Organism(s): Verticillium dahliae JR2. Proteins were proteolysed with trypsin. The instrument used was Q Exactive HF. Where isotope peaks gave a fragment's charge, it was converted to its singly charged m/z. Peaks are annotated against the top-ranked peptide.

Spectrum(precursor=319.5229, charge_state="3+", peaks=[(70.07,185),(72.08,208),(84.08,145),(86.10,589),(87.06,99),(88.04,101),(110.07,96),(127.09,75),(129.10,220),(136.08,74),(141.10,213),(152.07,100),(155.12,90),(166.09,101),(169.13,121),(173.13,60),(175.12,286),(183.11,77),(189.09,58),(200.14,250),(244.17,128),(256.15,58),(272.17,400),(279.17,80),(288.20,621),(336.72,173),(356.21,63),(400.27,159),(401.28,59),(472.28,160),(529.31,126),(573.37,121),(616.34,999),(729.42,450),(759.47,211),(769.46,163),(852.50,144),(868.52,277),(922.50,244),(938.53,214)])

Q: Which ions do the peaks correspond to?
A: [(70.07, "immonium P"), (84.08, "immonium K-NH3"), (86.10, "immonium L/I"), (87.06, "a1"), (175.12, "y1"), (200.14, "a2"), (256.15, "y4-H2O 2+"), (272.17, "y2"), (356.21, "y6-H2O 2+"), (400.27, "y3"), (529.31, "y4"), (616.34, "y5"), (729.42, "y6")]

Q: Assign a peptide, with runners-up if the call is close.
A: NILSEKPR
Confidence: near certain
Other possibilities: n/a

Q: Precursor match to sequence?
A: The error is +1.9 ppm, given a calculated m/z of 319.5223.

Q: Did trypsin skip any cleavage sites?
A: None.

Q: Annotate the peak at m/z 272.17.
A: That's y2 at m/z 272.17, in other words the last 2 residues (PR), charge 1+.